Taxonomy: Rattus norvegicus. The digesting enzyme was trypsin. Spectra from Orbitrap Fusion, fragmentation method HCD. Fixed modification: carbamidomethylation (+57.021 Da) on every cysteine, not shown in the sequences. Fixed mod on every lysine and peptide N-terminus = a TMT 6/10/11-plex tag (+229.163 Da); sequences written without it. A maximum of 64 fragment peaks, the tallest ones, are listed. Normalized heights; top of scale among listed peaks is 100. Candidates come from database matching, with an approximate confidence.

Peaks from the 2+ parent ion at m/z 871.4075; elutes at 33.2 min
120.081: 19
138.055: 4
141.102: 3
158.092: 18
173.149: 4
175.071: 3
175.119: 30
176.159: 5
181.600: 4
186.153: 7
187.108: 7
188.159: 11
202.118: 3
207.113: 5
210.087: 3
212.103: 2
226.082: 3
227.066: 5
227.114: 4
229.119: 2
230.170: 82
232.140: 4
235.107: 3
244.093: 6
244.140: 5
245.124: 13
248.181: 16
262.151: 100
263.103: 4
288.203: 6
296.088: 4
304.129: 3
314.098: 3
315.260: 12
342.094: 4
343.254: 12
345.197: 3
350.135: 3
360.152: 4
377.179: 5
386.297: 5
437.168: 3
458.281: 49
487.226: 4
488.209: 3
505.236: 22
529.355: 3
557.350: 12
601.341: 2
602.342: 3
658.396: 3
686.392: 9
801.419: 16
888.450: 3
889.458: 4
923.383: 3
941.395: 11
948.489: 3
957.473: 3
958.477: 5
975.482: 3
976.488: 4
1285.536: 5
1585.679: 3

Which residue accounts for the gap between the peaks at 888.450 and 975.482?
The gap comes to 87.032. The residue that fits is serine (S), residue mass 87.032.

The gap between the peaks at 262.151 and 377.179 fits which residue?
With a residue mass of 115.027, aspartate (D) matches the gap of 115.028.

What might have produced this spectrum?
LDVEDSSFDQDSR
Conf.: 99%
Competing matches: nothing close

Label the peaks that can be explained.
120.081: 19 [immonium F]
138.055: 4 [n/a]
141.102: 3 [n/a]
158.092: 18 [y1-NH3]
173.149: 4 [n/a]
175.071: 3 [int. SS]
175.119: 30 [y1]
176.159: 5 [n/a]
181.600: 4 [n/a]
186.153: 7 [n/a]
187.108: 7 [n/a]
188.159: 11 [n/a]
202.118: 3 [n/a]
207.113: 5 [int. SF-CO]
210.087: 3 [n/a]
212.103: 2 [n/a]
226.082: 3 [n/a]
227.066: 5 [n/a]
227.114: 4 [n/a]
229.119: 2 [int. VE]
230.170: 82 [cleaved tag]
232.140: 4 [n/a]
235.107: 3 [int. SF]
244.093: 6 [int. DQ]
244.140: 5 [y2-H2O]
245.124: 13 [y2-NH3]
248.181: 16 [n/a]
262.151: 100 [y2]
263.103: 4 [int. FD]
288.203: 6 [n/a]
296.088: 4 [n/a]
304.129: 3 [n/a]
314.098: 3 [n/a]
315.260: 12 [a1]
342.094: 4 [n/a]
343.254: 12 [b1]
345.197: 3 [n/a]
350.135: 3 [int. SFD]
360.152: 4 [y3-NH3]
377.179: 5 [y3]
386.297: 5 [n/a]
437.168: 3 [int. DSSF]
458.281: 49 [b2]
487.226: 4 [y4-H2O]
488.209: 3 [y4-NH3]
505.236: 22 [y4]
529.355: 3 [a3]
557.350: 12 [b3]
601.341: 2 [n/a]
602.342: 3 [n/a]
658.396: 3 [a4]
686.392: 9 [b4]
801.419: 16 [b5]
888.450: 3 [b6]
889.458: 4 [n/a]
923.383: 3 [y8-H2O]
941.395: 11 [y8]
948.489: 3 [n/a]
957.473: 3 [b7-H2O]
958.477: 5 [n/a]
975.482: 3 [b7]
976.488: 4 [b7 isotope]
1285.536: 5 [n/a]
1585.679: 3 [n/a]

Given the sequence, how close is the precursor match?
By calculation the m/z is 871.4075, which means an error of 0.0 ppm.

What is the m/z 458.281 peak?
m/z 458.281 = b2; the first 2 residues (LD), charge 1+.

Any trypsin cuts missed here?
Missed sites: 0.